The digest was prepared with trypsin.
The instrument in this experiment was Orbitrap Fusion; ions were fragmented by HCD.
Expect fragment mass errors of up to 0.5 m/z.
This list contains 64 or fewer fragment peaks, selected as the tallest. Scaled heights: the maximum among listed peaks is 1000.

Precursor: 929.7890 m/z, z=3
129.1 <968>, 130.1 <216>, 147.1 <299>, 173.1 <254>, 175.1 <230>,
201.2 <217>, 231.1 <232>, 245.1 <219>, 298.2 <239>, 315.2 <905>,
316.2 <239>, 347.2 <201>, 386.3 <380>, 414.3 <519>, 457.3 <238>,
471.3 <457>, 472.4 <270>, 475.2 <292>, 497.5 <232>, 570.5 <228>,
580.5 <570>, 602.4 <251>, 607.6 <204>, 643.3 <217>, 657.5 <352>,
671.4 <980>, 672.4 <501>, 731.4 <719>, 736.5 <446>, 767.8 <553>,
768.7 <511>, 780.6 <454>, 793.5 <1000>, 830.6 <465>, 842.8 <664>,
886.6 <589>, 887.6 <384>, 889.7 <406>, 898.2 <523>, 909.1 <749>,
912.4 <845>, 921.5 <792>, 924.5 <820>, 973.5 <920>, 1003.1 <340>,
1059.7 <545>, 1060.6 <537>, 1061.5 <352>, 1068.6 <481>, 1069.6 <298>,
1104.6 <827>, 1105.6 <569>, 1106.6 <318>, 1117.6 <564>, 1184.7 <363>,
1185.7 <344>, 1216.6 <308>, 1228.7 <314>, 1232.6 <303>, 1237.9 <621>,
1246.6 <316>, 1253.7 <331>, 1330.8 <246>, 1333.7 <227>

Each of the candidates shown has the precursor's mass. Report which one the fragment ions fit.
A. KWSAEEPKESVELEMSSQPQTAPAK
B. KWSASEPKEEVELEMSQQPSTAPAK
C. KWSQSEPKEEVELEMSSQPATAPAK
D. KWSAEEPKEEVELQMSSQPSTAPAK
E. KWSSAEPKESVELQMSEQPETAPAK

Choice D (KWSAEEPKEEVELQMSSQPSTAPAK). Matches among the b and y ions: 8 for A, 7 for B, 7 for C, 15 for D and 9 for E.

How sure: very high
Peak assignments:
ion	m/z
y1+	147.1
y4+	386.3
y7+	671.4
y9+	886.6
y10+	973.5
y11+	1104.6
y12+	1232.6
b5+	602.4
b6+	731.4
b11++	657.5
b14++	842.8
b20+++	767.8
y1-H2O+	129.1
y2-NH3+	201.2
b2-NH3+ or y3-NH3+	298.2
y3+ or b2+	315.2
y7+ isotope	672.4
y9+ isotope	887.6
y11+ isotope	1105.6